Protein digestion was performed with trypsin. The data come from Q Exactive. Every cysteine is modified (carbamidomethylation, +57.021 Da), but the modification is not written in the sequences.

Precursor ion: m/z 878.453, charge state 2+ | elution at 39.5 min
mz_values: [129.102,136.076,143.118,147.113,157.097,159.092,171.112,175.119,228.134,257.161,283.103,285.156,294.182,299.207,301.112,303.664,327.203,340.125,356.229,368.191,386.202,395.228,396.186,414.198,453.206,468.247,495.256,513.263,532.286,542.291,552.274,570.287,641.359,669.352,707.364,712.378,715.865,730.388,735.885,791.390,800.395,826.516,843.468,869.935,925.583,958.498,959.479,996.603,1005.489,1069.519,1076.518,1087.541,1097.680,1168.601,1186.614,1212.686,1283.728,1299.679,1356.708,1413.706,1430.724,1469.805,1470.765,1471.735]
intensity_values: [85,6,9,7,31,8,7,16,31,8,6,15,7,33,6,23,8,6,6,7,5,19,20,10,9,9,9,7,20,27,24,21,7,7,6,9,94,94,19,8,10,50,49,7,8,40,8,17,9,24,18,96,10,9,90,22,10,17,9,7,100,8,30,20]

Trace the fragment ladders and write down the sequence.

The precursor is at m/z 878.453, its charge is 2+, and its neutral mass is 1754.891 Da.

y series read C-terminus first; origin at water plus a proton (19.018):
y1 147.113: +128.095 = K
y2 294.182: +147.069 = F
y3 395.228: +101.046 = T
y4 532.286: +137.058 = H
y6 730.388: +198.102 = a mass that would fit P + T
y7 843.468: +113.080 = L/I
y8 958.498: +115.030 = D
y9 1087.541: +129.043 = E
y10 1186.614: +99.073 = V
y11 1299.679: +113.065 = L/I
y12 1356.708: +57.029 = G
y? 1470.765: +114.057 = perhaps N, or G + G
From the final y ion to the full peptide (MH+): 285.13 = a mass that would fit E + R, or V + W

b-ion series, N-terminus onward, starting at 1.007 (a proton):
b? 157.097: +156.090 = a mass that would fit R, or G + V
b? 570.287: +413.190 = a gap (residues unknown)
b? 669.352: +99.065 = V

Between the cleavages of b 157.097 and y 1470.765, by the precursor mass: 129.04 = E

That gives <156.090>E<114.057>GLVEDL<198.102>HTFK; these steps do not settle the rest. L is written for L/I.

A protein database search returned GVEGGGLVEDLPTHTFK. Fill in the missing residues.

Gap 156.090 -> GV (156.090)
Gap 114.057 -> GG (114.043)
Gap 198.102 -> PT (198.100)
Peptide mass: 1754.884 Da (calculated).

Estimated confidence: 99%
Annotation:
mz,ion
129.102,a2
143.118,int(GL-28)
147.113,y1
157.097,b2
171.112,int(GL)
228.134,int(GGL)
285.156,int(GGGL)
294.182,y2
301.112,int(EGGG)
327.203,int(GGLV)
395.228,y3
532.286,y4
542.291,a7
552.274,b7-18
570.287,b7
641.359,a8
669.352,b8
707.364,y13^2
712.378,y6-18
730.388,y6
735.885,y14^2
791.390,y15-18^2
800.395,y15^2
843.468,y7
869.935,p-17^2
958.498,y8
1069.519,y9-18
1087.541,y9
1168.601,y10-18
1186.614,y10
1299.679,y11
1356.708,y12
1470.765,y14